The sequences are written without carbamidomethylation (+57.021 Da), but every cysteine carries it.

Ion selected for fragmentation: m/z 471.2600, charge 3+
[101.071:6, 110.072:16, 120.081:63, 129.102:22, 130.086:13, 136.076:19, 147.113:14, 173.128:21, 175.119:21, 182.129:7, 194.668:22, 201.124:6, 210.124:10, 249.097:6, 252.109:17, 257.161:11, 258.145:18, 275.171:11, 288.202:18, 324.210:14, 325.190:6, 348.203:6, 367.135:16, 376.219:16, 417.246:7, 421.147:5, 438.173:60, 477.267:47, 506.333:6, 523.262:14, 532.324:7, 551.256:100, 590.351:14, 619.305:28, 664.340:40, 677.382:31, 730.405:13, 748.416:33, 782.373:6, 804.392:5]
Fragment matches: 147.113 y1, 275.171 y2, 376.219 y3, 477.267 y4, 590.351 y5, 677.382 y6, 748.416 y7, 252.109 b2, 367.135 b3, 438.173 b4, 551.256 b5, 664.340 b6, 129.102 y1-H2O, 130.086 y1-NH3, 257.161 y2-H2O, 258.145 y2-NH3, 730.405 y7-H2O, 421.147 b4-NH3, 804.392 b8-H2O, 523.262 a5, 173.128 int. SL-CO, 201.124 int. SL, 101.071 imm(Q), 110.072 imm(H)
Suggested sequence: NHN[+0.9840]ALLASLTTQK
ID confidence: 0.85
Other candidates: another sequence or form (prob. 0.15)
Mods: deamidation on N3
Formula: C60H102N18O21
Calculated monoisotopic mass: 1410.7467 Da
Precursor error: +8.1 ppm
Intensity explained: 69%
Bond coverage: 11 of 12

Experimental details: The analysed material came from Homo sapiens. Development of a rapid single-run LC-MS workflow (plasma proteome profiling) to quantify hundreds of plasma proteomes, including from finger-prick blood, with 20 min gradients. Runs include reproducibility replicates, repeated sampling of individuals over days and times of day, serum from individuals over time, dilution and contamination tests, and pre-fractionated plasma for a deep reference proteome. The sample: extract: depleted plasma, basic reversed-phase peptide fraction; fraction: 4. Cleaved with trypsin. Peptide fragmentation: HCD.